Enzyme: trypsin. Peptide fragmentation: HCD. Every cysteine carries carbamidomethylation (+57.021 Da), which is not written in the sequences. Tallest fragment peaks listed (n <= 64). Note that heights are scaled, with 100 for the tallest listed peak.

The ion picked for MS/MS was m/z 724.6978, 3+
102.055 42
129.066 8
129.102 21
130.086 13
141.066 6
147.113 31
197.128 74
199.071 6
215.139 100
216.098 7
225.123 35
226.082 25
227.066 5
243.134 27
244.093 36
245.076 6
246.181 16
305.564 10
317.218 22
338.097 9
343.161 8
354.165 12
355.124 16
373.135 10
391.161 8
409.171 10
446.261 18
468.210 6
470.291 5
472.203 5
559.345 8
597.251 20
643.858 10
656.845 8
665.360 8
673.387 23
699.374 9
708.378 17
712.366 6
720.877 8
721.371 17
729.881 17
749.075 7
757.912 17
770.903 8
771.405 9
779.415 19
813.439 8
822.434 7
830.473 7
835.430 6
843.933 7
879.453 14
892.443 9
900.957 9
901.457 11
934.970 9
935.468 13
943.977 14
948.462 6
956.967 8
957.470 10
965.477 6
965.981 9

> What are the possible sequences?
1) ELENEVENEQKR[Deamidated]NIEAVK (confidence 90%)

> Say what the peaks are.
102.055 = a1 | 129.102 = y1-H2O | 130.086 = y1-NH3 | 147.113 = y1 | 215.139 = a2 | 216.098 = internal EN-CO | 225.123 = b2-H2O | 226.082 = internal EN-H2O | 243.134 = b2 | 244.093 = internal EN | 246.181 = y2 | 317.218 = y3 | 343.161 = internal NEV | 354.165 = b3-H2O | 355.124 = internal ENE-H2O | 373.135 = internal ENE | 446.261 = y4 | 468.210 = b4-H2O | 472.203 = internal ENEV | 559.345 = y5 | 597.251 = b5-H2O | 656.845 = y11-NH3++ | 665.360 = y11++ | 673.387 = y6 | 720.877 = y12-H2O++ | 721.371 = y12-NH3++ | 729.881 = y12++ | 770.903 = y13-NH3++ | 771.405 = y13-NH3++ iso1 | 779.415 = y13++ | 813.439 = y7-NH3 | 830.473 = y7 | 835.430 = y14-NH3++ | 843.933 = y14++ | 892.443 = y15-NH3++ | 900.957 = y15++ | 901.457 = y15++ iso1 | 956.967 = y16-NH3++ | 957.470 = y16-NH3++ iso1 | 965.477 = y16++ | 965.981 = y16++ iso1

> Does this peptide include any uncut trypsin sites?
1 missed: after K11.

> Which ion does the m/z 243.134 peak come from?
For m/z 243.134, the assignment is b2: the first 2 residues (EL), charge 1+.

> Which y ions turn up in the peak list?
y1, y2, y3, y4, y5, y6, y7, y11, y12, y13, y14, y15 and y16.